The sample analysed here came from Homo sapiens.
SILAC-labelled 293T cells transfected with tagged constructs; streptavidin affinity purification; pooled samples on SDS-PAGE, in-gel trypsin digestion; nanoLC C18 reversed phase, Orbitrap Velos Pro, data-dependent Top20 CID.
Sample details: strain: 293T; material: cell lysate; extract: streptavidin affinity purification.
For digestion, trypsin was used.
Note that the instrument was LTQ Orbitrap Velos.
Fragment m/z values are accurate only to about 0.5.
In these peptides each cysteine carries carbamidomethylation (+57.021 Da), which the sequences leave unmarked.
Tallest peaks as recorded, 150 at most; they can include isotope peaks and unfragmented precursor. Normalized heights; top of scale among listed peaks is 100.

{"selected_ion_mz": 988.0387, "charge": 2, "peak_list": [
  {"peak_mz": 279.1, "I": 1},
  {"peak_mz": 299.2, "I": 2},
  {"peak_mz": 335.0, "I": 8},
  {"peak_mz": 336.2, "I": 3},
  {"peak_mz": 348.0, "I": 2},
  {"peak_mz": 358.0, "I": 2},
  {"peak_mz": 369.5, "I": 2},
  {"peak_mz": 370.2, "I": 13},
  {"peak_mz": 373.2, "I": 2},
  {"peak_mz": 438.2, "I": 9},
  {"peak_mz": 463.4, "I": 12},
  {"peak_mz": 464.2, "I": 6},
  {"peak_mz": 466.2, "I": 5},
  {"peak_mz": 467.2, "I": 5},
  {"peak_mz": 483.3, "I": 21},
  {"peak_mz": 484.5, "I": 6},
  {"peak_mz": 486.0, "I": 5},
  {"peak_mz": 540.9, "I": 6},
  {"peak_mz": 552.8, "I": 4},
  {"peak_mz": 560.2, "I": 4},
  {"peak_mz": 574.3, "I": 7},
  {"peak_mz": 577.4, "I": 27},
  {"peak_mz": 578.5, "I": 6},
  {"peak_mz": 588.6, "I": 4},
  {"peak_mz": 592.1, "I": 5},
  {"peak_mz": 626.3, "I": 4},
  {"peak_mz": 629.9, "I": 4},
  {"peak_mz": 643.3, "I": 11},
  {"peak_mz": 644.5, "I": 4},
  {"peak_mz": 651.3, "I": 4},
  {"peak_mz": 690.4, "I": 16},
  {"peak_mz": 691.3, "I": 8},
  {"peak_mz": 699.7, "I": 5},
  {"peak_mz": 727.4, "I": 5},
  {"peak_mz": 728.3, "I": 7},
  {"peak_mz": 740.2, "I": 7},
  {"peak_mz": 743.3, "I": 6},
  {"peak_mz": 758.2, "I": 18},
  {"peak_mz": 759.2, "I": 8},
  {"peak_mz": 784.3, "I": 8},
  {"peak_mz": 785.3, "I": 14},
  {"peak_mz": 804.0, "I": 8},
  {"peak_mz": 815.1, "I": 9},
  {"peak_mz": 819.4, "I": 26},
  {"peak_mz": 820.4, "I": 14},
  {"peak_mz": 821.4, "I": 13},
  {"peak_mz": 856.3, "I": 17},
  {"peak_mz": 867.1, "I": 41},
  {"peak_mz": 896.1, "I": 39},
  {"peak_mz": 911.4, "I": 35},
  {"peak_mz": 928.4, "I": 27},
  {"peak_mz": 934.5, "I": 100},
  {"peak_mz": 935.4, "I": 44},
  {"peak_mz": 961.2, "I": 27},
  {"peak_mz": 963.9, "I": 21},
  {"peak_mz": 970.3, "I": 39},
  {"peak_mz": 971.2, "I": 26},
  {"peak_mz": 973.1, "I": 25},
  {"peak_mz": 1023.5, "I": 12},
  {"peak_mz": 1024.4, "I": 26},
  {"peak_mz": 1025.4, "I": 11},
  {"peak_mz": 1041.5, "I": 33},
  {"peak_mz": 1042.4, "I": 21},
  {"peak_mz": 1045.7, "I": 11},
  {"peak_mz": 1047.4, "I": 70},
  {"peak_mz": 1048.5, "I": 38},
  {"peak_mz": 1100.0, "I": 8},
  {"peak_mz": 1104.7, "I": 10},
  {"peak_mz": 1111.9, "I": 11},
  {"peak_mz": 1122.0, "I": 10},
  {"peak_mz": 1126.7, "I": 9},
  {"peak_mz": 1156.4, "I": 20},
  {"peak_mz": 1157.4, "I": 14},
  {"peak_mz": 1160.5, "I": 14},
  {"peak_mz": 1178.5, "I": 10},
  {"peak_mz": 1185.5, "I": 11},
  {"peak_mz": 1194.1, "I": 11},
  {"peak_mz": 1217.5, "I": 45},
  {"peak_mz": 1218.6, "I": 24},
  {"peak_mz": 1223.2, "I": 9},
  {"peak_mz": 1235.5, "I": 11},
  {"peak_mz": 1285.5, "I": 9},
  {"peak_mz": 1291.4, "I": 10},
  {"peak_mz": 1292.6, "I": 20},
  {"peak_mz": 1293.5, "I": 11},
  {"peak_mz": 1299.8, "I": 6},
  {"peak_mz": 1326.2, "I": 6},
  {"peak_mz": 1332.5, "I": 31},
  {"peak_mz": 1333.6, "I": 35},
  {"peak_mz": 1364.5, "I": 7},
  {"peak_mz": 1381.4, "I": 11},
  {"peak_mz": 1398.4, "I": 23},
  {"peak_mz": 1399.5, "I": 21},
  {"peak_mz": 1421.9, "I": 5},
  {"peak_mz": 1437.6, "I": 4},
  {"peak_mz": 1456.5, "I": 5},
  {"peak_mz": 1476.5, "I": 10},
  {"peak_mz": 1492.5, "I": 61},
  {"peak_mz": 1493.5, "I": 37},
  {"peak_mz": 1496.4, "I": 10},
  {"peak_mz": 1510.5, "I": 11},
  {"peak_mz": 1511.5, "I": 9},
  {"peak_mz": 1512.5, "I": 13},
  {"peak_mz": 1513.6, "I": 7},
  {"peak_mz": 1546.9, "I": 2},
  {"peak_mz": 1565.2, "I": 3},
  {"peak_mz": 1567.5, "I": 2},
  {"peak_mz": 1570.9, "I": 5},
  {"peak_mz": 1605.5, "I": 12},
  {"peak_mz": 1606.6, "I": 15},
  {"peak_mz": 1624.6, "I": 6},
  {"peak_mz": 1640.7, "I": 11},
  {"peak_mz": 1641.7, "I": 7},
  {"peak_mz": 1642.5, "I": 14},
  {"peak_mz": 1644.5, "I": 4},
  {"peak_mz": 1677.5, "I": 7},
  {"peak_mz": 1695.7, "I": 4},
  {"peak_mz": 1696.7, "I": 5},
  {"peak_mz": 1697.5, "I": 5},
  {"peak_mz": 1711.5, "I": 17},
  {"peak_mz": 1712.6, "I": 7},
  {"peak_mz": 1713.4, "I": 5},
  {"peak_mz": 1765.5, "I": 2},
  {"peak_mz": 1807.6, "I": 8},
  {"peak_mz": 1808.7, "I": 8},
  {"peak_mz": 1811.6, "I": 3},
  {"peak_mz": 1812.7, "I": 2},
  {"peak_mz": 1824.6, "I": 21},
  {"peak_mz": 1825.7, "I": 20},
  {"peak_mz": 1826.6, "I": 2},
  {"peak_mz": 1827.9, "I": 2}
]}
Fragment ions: y3 at 335.0 | y4 at 463.4 | y5 at 577.4 | y6 at 690.4 | y7 at 819.4 | y8 at 934.5 | y9 at 1047.4 | y10 at 1160.5 | y11 at 1217.5 | y12 at 1332.5 | y13 at 1492.5 | y14 at 1605.5 | y16²⁺ at 896.1 | b3 at 299.2 | b4 at 370.2 | b5 at 483.3 | b6 at 643.3 | b7 at 758.2 | b8 at 815.1 | b9 at 928.4 | b10 at 1041.5 | b11 at 1156.4 | b12 at 1285.5 | b13 at 1398.4 | b14 at 1512.5 | b15 at 1640.7 | b17 at 1824.6 | y5-NH3 at 560.2 | b5-NH3 at 466.2 | b6-NH3 at 626.3 | b7-H2O at 740.2 | b10-H2O at 1023.5 | b10-NH3 at 1024.4 | b13-NH3 at 1381.4 | b5 13C at 484.5 | y5 13C at 578.5 | b6 13C at 644.5 | y6 13C at 691.3 | b7 13C at 759.2 | y7 13C at 820.4 | y8 13C at 935.4 | b10-NH3 13C at 1025.4 | b10 13C at 1042.4 | y9 13C at 1048.5 | b11 13C at 1157.4 | y11 13C at 1218.6 | b13 13C at 1399.5 | y13 13C at 1493.5 | b14 13C at 1513.6 | y14 13C at 1606.6 | b15 13C at 1641.7 | b17 13C at 1825.7
Candidates:
- ALNALCDGLIDELNQALK(+4.03) [0.90]
PTMs: a SILAC label on K18
Molecular formula: C84H139[2H]4N23O29S
Mass error: +11.9 ppm
Matched intensity: 59%
Backbone bonds with an ion: 15 of 17
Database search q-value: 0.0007
From protein: Enoyl-CoA hydratase, mitochondrial (ECHS1, P30084)
Protein positions: 57-74
Taxon: Homo sapiens
Neutral mass: 1974.063 Da
Stretches of unproven order: A1-L2, A16-L17